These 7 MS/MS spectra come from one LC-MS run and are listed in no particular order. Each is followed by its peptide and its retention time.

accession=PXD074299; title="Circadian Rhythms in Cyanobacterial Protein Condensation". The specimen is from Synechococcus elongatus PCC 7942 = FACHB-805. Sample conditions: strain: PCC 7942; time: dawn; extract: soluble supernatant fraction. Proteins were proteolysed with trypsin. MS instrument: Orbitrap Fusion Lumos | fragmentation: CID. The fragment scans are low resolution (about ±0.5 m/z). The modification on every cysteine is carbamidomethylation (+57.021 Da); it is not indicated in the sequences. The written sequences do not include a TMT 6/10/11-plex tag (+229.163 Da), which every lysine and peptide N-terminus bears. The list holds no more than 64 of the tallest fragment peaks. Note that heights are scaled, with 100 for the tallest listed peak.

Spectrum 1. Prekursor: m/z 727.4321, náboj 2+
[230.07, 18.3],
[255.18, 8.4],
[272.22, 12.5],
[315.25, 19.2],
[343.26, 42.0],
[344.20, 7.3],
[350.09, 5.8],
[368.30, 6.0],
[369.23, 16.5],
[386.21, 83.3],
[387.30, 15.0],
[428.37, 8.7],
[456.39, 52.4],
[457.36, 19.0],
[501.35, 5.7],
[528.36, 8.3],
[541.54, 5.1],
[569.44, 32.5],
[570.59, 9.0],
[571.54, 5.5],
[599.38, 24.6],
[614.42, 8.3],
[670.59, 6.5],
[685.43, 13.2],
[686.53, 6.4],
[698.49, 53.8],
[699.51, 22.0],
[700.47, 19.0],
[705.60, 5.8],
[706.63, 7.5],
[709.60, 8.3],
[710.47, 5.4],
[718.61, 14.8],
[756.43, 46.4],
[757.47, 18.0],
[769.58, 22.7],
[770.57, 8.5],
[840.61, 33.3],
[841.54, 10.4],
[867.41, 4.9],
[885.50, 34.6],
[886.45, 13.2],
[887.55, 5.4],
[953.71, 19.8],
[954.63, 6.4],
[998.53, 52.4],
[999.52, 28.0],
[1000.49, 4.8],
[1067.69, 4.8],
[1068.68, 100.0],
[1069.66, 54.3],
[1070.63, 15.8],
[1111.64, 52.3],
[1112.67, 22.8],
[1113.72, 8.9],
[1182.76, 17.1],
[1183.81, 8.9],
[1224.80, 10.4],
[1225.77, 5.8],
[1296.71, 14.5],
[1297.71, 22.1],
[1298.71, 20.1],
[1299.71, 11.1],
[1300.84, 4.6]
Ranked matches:
1) LIIEAAIDNPR (confidence 0.99)
Peak assignments:
  255.18 y2-NH3
  272.22 y2
  315.25 a1
  343.26 b1
  368.30 y3-H2O
  369.23 y3-NH3
  386.21 y3
  387.30 y3 isotope
  428.37 a2
  456.39 b2
  457.36 b2 isotope
  501.35 y4
  541.54 a3
  569.44 b3
  570.59 b3 isotope
  614.42 y5
  670.59 a4
  685.43 y6
  686.53 y6 isotope
  698.49 b4
  699.51 b4 isotope
  718.61 precursor-H2O++
  756.43 y7
  757.47 y7 isotope
  769.58 b5
  770.57 b5 isotope
  840.61 b6
  841.54 b6 isotope
  867.41 y8-H2O
  885.50 y8
  886.45 y8 isotope
  953.71 b7
  954.63 b7 isotope
  998.53 y9
  999.52 y9 isotope
  1068.68 b8
  1069.66 b8 isotope
  1111.64 y10
  1112.67 y10 isotope
  1182.76 b9
  1183.81 b9 isotope
Retention time: 77.9 min

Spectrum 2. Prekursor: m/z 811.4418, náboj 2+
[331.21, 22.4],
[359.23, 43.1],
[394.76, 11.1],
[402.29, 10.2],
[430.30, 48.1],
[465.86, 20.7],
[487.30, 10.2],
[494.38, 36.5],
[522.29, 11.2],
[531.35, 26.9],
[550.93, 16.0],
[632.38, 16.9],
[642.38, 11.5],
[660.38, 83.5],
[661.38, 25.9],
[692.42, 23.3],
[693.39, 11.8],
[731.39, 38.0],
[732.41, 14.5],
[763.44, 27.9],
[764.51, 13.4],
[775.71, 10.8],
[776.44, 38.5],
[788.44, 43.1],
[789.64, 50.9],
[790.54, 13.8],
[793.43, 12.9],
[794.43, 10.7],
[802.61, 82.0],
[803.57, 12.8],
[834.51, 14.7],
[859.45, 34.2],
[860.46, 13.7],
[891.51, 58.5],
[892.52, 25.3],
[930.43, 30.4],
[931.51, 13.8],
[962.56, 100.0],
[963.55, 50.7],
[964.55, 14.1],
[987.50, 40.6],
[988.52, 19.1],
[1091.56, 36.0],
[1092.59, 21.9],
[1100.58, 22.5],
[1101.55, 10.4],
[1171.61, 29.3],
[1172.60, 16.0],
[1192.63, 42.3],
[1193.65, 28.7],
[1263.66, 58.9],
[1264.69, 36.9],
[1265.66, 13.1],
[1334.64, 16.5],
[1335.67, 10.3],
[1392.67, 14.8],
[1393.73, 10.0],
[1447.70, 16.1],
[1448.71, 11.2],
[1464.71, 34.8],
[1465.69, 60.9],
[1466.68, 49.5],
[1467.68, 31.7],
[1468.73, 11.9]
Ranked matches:
1) EATEAGAAGLAYIR (confidence 0.99)
Peak assignments:
  331.21 a1
  359.23 b1
  402.29 a2
  430.30 b2
  522.29 y4
  531.35 b3
  632.38 a4 or y13++
  642.38 b4-H2O
  660.38 b4
  661.38 b4 isotope
  692.42 y6
  693.39 y6 isotope
  731.39 b5
  732.41 b5 isotope
  763.44 y7
  764.51 y7 isotope
  788.44 b6
  802.61 precursor-H2O++
  834.51 y8
  859.45 b7
  860.46 b7 isotope
  891.51 y9
  892.52 y9 isotope
  930.43 b8
  931.51 b8 isotope
  962.56 y10
  963.55 y10 isotope
  987.50 b9
  988.52 b9 isotope
  1091.56 y11
  1092.59 y11 isotope
  1100.58 b10
  1101.55 b10 isotope
  1171.61 b11
  1172.60 b11 isotope
  1192.63 y12
  1193.65 y12 isotope
  1263.66 y13
  1264.69 y13 isotope
  1334.64 b12
  1335.67 b12 isotope
  1447.70 b13
  1448.71 b13 isotope
Retention time: 69.0 min

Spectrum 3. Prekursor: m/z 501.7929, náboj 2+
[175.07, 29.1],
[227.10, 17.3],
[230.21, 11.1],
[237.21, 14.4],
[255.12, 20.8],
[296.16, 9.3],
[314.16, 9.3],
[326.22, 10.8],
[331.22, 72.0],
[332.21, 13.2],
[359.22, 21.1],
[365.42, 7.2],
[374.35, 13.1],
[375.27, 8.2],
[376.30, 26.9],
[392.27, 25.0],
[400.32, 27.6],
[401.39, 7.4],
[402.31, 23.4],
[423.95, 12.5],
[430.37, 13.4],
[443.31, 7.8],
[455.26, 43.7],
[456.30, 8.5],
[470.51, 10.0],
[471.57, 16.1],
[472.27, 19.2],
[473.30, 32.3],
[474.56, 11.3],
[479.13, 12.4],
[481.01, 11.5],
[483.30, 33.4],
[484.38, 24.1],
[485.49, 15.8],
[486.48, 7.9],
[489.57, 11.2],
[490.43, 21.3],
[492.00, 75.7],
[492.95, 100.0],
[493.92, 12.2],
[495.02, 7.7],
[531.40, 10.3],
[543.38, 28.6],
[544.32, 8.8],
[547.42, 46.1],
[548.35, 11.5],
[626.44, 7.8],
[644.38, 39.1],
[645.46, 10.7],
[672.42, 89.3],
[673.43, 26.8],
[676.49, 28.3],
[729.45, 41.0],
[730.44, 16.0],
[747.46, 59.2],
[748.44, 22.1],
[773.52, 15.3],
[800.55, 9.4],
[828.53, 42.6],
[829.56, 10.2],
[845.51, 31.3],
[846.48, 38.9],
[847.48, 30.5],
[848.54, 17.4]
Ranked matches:
1) ELAEGVR (confidence 0.99)
Peak assignments:
  175.07 y1
  331.22 y3 or a1
  359.22 b1
  443.31 y4-NH3
  472.27 b2
  492.95 precursor-H2O++
  531.40 y5
  543.38 b3
  544.32 b3 isotope
  626.44 y6-H2O
  644.38 y6
  645.46 y6 isotope
  672.42 b4
  673.43 b4 isotope
  729.45 b5
  730.44 b5 isotope
  800.55 a6
  828.53 b6
  829.56 b6 isotope
Retention time: 57.6 min

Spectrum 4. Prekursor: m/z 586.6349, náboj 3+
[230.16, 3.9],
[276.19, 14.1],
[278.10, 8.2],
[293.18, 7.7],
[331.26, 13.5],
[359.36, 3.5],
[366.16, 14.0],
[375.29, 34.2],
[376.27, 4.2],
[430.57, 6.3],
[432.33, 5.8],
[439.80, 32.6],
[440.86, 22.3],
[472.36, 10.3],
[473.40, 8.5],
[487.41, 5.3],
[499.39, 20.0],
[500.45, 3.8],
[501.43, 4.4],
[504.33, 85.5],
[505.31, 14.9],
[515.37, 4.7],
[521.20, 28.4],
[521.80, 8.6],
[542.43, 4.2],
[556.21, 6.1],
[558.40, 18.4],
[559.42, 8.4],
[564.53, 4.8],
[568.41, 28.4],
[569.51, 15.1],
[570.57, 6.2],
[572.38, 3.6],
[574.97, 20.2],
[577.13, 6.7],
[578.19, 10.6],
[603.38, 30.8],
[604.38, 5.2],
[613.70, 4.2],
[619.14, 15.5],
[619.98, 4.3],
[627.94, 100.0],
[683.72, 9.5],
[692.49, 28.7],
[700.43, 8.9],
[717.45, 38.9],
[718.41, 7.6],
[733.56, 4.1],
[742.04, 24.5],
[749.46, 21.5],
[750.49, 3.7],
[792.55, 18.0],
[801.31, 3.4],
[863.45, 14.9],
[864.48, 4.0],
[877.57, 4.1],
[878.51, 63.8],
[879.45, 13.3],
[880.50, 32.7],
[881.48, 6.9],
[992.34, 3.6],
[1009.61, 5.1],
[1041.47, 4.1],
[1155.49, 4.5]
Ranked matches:
1) TPASYEYNVEVTR (confidence 0.99)
Peak assignments:
  276.19 y2
  331.26 b1
  359.36 y6++
  375.29 y3
  376.27 y3 isotope
  439.80 b6++
  499.39 b3
  500.45 b3 isotope
  504.33 y4
  521.20 b7++
  558.40 a4
  568.41 b4-H2O
  603.38 y5
  604.38 y5 isotope
  619.14 b9-H2O++
  627.94 b9++
  692.49 b10++
  700.43 y6-NH3
  717.45 y6
  718.41 y6 isotope
  742.04 b11++
  749.46 b5
  750.49 b5 isotope
  792.55 b12++
  863.45 y7-NH3
  864.48 y7-NH3 isotope
  878.51 b6
  879.45 b6 isotope
  880.50 y7
  881.48 y7 isotope
  1009.61 y8
  1041.47 b7
Retention time: 63.9 min

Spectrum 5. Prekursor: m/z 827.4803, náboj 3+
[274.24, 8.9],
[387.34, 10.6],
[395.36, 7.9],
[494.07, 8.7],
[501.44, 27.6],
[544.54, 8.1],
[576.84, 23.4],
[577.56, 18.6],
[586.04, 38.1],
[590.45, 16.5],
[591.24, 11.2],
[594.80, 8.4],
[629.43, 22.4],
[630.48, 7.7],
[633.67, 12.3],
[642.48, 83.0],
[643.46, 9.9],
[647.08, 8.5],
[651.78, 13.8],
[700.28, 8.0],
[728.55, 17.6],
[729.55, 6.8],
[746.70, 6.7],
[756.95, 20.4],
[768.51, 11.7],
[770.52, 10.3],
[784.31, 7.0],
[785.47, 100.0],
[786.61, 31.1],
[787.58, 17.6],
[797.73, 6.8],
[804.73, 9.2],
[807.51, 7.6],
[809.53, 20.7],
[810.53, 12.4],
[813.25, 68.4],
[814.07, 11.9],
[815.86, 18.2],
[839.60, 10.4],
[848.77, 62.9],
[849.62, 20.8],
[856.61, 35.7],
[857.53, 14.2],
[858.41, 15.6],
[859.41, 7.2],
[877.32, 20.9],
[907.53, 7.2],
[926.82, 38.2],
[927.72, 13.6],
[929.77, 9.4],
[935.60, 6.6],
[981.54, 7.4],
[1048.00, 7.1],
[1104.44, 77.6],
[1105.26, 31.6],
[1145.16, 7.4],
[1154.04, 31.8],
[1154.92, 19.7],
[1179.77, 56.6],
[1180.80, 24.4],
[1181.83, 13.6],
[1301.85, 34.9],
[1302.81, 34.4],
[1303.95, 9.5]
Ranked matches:
1) LEDGTLAGTTLPLLAGVQNLVR (confidence 0.99)
Peak assignments:
  274.24 y2
  387.34 y3
  501.44 y4
  544.54 b9++
  590.45 y11++
  629.43 y5
  630.48 y5 isotope
  642.48 b11-H2O++
  647.08 y12++
  651.78 b11++
  700.28 b12++
  728.55 y6
  729.55 y6 isotope
  768.51 y7-NH3
  785.47 y7
  786.61 y7 isotope
  813.25 b14++
  839.60 b15-H2O++ or y8-NH3
  848.77 b15++
  856.61 y8
  857.53 y8 isotope
  858.41 b6
  859.41 b6 isotope
  877.32 b16++
  926.82 b17++
  981.54 b18-H2O++
  1048.00 b19++
  1104.44 b20++
  1154.04 b21++
  1179.77 y11
  1180.80 y11 isotope
  1301.85 b11
  1302.81 b11 isotope
Retention time: 99.4 min

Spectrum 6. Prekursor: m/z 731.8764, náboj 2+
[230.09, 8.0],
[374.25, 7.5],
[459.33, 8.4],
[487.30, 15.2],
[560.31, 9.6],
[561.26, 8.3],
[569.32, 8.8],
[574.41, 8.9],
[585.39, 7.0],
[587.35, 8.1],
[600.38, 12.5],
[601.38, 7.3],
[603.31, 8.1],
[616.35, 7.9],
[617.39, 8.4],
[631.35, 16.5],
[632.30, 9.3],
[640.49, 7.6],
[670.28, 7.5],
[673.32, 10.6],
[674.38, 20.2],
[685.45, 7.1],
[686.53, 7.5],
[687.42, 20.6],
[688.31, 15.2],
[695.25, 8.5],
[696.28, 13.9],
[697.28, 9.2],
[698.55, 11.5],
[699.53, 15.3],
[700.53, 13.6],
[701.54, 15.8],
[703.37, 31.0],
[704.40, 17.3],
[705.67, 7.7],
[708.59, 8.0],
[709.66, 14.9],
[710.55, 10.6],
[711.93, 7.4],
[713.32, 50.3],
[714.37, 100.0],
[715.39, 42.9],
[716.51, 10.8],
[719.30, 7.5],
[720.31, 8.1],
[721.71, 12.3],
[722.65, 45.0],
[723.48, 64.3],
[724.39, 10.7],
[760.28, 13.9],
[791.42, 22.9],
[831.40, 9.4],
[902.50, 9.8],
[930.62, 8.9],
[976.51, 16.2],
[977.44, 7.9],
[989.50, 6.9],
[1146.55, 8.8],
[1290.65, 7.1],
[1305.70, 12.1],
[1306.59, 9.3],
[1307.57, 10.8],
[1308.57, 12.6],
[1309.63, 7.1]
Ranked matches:
1) SGISEQASANNR (confidence 0.99)
Peak assignments:
  374.25 b2
  459.33 a3
  487.30 b3
  574.41 b4
  685.45 b5-H2O
  703.37 b5
  704.40 b5 isotope
  722.65 precursor-H2O++
  760.28 y7
  831.40 b6
  902.50 b7
  976.51 y9
  977.44 y9 isotope
  989.50 b8
  1146.55 y11
Retention time: 53.5 min

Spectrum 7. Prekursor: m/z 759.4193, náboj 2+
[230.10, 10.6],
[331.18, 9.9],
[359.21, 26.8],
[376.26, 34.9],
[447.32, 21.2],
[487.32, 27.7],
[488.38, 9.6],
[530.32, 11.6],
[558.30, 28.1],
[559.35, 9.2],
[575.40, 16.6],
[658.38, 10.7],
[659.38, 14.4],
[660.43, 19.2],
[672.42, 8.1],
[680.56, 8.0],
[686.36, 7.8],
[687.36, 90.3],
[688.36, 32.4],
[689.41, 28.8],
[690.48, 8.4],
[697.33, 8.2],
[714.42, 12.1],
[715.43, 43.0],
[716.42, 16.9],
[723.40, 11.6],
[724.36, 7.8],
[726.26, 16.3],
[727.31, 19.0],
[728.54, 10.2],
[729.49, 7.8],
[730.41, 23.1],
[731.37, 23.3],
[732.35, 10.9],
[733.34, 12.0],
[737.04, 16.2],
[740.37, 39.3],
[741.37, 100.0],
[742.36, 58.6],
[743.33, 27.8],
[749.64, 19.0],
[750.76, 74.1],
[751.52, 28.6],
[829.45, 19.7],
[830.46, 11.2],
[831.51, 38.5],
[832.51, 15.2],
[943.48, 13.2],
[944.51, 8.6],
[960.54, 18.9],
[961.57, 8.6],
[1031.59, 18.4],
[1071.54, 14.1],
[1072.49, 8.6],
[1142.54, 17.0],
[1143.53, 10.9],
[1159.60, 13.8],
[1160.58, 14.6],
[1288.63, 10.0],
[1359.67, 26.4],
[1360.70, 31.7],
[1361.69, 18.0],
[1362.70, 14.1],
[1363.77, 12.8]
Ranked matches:
1) EQAEAANQAK (confidence 0.99)
Peak assignments:
  331.18 a1
  359.21 b1
  376.26 y1
  447.32 y2
  487.32 b2
  488.38 b2 isotope
  530.32 a3
  558.30 b3
  559.35 b3 isotope
  575.40 y3
  659.38 a4
  672.42 y4-NH3
  687.36 b4
  688.36 b4 isotope
  689.41 y4
  690.48 y4 isotope
  730.41 a5
  740.37 b5-H2O
  741.37 b5-NH3
  742.36 b5-NH3 isotope
  750.76 precursor-H2O++
  829.45 b6
  830.46 b6 isotope
  831.51 y6
  832.51 y6 isotope
  943.48 b7
  944.51 b7 isotope
  960.54 y7
  961.57 y7 isotope
  1031.59 y8
  1071.54 b8
  1072.49 b8 isotope
  1142.54 b9
  1143.53 b9 isotope
  1159.60 y9
Retention time: 52.9 min